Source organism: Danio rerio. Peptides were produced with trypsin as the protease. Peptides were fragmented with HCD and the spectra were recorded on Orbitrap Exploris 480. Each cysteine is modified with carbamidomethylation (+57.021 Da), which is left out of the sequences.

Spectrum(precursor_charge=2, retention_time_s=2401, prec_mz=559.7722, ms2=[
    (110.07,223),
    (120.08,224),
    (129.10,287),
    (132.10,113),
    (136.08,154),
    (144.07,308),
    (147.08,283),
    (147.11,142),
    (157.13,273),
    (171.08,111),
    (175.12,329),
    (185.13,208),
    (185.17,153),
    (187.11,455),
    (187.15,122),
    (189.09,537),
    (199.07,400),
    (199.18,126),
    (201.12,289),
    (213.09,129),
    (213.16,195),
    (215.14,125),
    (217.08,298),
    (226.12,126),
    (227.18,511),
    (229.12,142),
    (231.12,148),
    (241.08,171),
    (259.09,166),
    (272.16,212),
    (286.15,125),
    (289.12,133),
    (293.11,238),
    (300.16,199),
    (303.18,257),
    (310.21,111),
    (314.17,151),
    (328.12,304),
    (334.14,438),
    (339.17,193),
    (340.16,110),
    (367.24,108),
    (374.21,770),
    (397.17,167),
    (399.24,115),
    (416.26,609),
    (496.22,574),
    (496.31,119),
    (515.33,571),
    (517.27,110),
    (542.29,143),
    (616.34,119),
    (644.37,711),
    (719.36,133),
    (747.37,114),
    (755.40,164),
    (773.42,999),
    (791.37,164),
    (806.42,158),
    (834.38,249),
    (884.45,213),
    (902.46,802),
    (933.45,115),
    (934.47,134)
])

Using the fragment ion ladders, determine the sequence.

For precursor m/z 559.7722 and charge 2+: neutral mass 1117.530 Da.

y ions, from the C-terminus, starting at water plus a proton (19.018):
y1 175.12: +156.10 = R
y2 303.18: +128.06 = Q
y3 416.26: +113.08 = L/I
y4 515.33: +99.07 = V
y5 644.37: +129.04 = E
y6 773.42: +129.05 = E
y7 902.46: +129.04 = E
Intact peptide (MH+) less the final y ion: 216.08 = a gap that may be D + T, or E + S (this step gives no order)

Result: <gap 216.08>EEEVLQR, incomplete where a mass is shown. Read L as L or I.

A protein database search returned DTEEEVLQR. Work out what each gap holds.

DT weighs 216.075, for the gap of 216.08.
Whole peptide: calculated 1117.525 Da, measured 1117.530.

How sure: 99%
Ion assignments: 175.12 is y1 +R; 303.18 is y2 +Q; 416.26 is y3 +L; 515.33 is y4 +V; 644.37 is y5 +E; 773.42 is y6 +E; 902.46 is y7 +E; 217.08 is b2 +DT; 286.15 is y2-17; 755.40 is y6-18; 884.45 is y7-18; 199.07 is b2-18; 328.12 is b3-18; 189.09 is a2